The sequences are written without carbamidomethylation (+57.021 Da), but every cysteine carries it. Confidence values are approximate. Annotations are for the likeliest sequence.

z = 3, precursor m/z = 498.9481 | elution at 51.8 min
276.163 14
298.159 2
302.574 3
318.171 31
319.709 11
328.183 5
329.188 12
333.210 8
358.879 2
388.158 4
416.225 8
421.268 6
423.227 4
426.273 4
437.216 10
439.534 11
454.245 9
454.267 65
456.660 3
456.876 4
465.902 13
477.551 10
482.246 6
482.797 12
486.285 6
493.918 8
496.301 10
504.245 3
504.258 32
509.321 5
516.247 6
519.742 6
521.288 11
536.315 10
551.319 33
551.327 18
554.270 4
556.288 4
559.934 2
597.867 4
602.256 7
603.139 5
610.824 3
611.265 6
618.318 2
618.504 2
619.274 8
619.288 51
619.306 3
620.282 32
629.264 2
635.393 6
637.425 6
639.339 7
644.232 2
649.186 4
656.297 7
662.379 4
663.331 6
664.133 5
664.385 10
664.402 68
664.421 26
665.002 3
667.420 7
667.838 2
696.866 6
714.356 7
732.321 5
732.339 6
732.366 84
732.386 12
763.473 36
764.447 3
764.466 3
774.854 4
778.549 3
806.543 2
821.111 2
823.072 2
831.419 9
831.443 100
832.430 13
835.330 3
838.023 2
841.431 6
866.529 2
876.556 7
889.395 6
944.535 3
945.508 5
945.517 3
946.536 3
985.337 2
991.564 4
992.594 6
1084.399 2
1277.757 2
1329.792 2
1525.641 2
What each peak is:
318.171: y4
504.258: y5 +W
619.288: y6 +D
732.366: y7 +I
831.443: y8 +V
416.225: y8 2+
944.535: y9 +I
521.288: y10 2+ +P
454.267: b4
551.319: b5 +P
276.163: b5 2+
664.402: b6 +I
763.473: b7 +V
876.556: b8 +I
991.564: b9 +D
496.301: b9 2+
602.256: y6-NH3
714.356: y7-H2O
426.273: a4
423.227: DPLP internal
First choice: KDPLPIVIDWGGGK
P(correct): 99%
Formula: C70H111N17O19 | Calculated mass: 1493.8242 Da | Bonds covered: 7 of 13 | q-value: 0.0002 | Protein: Serine/threonine-protein kinase PknD (NEF87_002802, A0ABY6HSM2) | Observed mass: 1493.822 Da | Residues whose order the peaks leave open: K1-L4, G11-K14

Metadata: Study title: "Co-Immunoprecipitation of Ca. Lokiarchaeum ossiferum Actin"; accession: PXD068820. Sample species: Candidatus Lokiarchaeum ossiferum. Sample conditions: material: formaldehyde-crosslinked cell lysate; treatment: IgG beads (control); extract: immunoprecipitation, on-bead digest. Digestion of the proteins employed trypsin. The mass spectrometer was timsTOF HT.